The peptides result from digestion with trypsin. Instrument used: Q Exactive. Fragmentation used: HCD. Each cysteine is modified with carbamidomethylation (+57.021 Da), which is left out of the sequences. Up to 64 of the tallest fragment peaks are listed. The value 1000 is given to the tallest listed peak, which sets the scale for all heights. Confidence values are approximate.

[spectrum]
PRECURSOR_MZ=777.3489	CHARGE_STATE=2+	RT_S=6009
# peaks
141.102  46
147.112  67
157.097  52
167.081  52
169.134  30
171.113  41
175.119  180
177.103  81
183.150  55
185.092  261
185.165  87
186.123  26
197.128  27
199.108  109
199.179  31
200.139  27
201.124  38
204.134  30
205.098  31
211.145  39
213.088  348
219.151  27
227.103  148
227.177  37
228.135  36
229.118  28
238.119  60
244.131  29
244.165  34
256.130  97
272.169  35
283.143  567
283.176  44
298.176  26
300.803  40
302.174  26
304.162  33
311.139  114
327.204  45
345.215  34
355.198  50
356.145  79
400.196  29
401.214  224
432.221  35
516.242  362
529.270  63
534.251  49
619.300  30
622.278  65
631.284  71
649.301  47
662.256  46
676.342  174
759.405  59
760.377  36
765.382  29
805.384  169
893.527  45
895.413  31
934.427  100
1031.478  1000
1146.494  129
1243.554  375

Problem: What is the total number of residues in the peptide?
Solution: The peptide is 12 residues long.

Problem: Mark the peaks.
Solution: y8 at 1031.478; a2 at 283.143; y10 at 1243.554; y8^2+ at 516.242; int. PD at 213.088; int. PD-CO at 185.092; y3 at 401.214; y1 at 175.119; y5 at 676.342; y6 at 805.384; int. PE at 227.103; b2 at 311.139; int. PE-CO at 199.108; y7 at 934.427; int. PEE at 356.145; y10^2+ at 622.278; y4 at 529.270; y2 at 304.162

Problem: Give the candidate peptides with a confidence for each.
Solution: YFPDPEEFQPER (99%)

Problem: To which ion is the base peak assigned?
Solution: The ion observed at m/z 1031.478 is y8. It represents the last 8 residues (PEEFQPER), charge 1+.

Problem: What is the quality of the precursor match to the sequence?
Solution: The theoretical m/z is 777.3490, which gives an error of -0.1 ppm.

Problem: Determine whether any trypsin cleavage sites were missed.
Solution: None.